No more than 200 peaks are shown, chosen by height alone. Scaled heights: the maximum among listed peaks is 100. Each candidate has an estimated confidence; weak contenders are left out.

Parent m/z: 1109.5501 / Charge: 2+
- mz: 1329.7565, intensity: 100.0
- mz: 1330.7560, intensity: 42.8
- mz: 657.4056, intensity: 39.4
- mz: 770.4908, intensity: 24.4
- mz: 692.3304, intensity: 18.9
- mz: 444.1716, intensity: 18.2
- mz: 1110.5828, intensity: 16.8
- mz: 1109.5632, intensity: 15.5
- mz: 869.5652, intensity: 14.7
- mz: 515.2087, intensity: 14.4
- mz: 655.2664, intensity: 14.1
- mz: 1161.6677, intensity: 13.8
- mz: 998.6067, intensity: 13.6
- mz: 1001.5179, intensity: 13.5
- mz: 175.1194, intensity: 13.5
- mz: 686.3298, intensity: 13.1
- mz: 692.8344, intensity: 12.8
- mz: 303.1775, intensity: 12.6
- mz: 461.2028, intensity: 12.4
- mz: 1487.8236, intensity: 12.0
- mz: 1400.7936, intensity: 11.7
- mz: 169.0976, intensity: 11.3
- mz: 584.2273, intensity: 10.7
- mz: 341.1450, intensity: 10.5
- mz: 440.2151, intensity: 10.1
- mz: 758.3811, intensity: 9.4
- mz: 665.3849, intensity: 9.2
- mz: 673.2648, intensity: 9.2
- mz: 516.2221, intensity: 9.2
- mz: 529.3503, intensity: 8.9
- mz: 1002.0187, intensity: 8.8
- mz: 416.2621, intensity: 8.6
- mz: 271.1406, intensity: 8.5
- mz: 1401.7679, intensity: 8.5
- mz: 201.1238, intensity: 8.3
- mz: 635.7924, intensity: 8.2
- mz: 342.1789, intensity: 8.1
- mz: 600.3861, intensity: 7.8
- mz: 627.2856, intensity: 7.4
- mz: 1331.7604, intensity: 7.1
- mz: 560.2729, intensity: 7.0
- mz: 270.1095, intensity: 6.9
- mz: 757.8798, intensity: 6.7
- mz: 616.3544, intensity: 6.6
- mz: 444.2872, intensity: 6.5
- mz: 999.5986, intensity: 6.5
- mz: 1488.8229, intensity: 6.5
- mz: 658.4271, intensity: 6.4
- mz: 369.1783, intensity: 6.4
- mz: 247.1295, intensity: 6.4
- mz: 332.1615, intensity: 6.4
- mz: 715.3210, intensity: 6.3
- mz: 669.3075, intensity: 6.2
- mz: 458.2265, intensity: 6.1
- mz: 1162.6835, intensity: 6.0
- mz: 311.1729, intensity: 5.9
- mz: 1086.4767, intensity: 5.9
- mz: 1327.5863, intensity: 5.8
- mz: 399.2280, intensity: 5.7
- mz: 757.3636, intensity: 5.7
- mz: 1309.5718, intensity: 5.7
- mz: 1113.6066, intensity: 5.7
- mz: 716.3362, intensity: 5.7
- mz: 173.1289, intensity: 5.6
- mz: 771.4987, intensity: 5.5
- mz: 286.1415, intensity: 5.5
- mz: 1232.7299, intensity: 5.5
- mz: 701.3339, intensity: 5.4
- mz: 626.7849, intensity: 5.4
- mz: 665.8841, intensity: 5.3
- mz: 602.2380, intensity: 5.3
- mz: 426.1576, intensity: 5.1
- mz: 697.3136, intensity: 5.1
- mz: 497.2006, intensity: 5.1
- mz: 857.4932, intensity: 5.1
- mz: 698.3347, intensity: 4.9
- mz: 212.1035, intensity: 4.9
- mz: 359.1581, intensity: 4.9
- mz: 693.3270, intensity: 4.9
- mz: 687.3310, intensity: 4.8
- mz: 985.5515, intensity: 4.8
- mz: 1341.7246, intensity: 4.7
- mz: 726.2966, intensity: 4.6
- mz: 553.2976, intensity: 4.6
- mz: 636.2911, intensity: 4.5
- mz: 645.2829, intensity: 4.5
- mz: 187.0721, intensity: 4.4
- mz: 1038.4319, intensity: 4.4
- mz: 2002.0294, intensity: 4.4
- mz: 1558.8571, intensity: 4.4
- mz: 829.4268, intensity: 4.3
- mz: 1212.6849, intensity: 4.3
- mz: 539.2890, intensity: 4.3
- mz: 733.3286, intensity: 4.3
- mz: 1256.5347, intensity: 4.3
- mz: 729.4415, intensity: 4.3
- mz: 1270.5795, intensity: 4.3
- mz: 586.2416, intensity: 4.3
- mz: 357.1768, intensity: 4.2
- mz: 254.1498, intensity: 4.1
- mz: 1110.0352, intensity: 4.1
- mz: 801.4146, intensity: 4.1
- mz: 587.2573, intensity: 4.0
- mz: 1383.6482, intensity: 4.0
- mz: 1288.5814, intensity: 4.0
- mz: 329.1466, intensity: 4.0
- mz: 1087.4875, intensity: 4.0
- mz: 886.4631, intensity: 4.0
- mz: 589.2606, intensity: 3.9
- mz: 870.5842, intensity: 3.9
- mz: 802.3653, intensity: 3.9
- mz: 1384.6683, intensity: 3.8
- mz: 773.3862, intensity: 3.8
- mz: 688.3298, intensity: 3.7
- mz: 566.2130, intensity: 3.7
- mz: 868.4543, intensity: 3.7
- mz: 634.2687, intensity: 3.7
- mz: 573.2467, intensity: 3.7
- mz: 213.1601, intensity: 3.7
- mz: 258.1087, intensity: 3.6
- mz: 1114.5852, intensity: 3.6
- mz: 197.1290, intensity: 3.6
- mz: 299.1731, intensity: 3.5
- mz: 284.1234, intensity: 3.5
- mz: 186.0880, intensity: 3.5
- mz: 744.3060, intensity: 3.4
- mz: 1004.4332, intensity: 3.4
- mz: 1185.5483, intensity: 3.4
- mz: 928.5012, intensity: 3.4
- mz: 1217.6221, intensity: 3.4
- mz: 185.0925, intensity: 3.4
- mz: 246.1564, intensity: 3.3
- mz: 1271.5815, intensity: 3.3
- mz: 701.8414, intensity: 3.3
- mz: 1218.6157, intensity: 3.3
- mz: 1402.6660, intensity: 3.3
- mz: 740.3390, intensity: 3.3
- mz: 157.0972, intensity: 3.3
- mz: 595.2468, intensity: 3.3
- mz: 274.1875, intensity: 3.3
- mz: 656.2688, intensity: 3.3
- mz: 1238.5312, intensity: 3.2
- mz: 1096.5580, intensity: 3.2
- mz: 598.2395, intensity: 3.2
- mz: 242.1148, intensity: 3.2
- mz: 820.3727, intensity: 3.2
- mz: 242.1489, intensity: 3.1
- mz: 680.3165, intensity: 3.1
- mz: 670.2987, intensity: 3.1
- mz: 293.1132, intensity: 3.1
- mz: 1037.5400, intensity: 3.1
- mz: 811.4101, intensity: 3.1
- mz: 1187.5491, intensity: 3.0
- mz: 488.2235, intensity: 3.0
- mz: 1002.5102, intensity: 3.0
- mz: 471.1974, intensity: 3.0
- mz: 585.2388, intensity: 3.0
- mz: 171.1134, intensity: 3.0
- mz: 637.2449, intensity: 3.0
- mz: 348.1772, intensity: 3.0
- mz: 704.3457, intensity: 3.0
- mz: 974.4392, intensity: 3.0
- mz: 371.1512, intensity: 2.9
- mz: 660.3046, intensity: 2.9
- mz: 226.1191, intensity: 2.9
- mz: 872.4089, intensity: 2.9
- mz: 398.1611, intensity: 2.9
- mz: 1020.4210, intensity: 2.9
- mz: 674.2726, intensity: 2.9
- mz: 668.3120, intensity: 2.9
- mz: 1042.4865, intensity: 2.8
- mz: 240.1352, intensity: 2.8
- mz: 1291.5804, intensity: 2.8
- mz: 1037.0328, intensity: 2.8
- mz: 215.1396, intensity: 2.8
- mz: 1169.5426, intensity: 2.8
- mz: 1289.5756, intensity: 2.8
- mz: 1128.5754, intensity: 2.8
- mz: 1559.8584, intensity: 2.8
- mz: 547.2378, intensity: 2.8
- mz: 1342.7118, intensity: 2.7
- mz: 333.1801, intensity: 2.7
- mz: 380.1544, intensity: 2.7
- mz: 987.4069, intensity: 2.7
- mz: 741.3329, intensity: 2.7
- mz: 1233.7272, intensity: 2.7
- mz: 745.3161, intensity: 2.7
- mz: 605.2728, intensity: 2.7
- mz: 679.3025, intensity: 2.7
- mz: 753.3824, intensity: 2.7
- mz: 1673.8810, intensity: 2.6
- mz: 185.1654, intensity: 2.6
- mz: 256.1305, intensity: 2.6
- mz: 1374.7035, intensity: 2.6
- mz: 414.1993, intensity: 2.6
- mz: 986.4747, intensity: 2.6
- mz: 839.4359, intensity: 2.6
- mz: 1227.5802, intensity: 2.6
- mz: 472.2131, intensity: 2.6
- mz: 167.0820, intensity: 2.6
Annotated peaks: 157.0972 b2, 247.1295 y2, 271.1406 b3, 342.1789 b4, 348.1772 y3, 516.2221 b5, 573.2467 b6, 587.2573 y6-H2O, 605.2728 y6, 668.3120 b7-H2O, 669.3075 b7-NH3, 686.3298 b7, 687.3310 b7 isotope, 688.3298 b7 2nd isotope, 704.3457 y7, 740.3390 b8-NH3, 757.3636 b8, 987.4069 b10, 1086.4767 b11, 1087.4875 b11 isotope, 1114.5852 y11-H2O, 1169.5426 b12-H2O, 1187.5491 b12, 1270.5795 b13-H2O, 1271.5815 b13-H2O isotope, 1288.5814 b13, 1289.5756 b13 isotope, 1383.6482 b14-H2O
Potential peptides:
* GVNAC[Propionamide]GIADDVTTIIVADATVE: 0.40

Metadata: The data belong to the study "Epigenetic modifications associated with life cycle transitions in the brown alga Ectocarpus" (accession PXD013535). The specimen is from Ectocarpus siliculosus. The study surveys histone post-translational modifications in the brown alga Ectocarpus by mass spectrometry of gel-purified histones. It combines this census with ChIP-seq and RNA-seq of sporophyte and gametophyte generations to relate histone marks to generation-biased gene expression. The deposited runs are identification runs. Sample conditions: strain: Ec32; material: histones from isolated nuclei; extract: acid-extracted histones, SDS-PAGE gel band, protease digest. The protease here was trypsin. Recorded with HCD fragmentation (instrument: Q Exactive HF-X).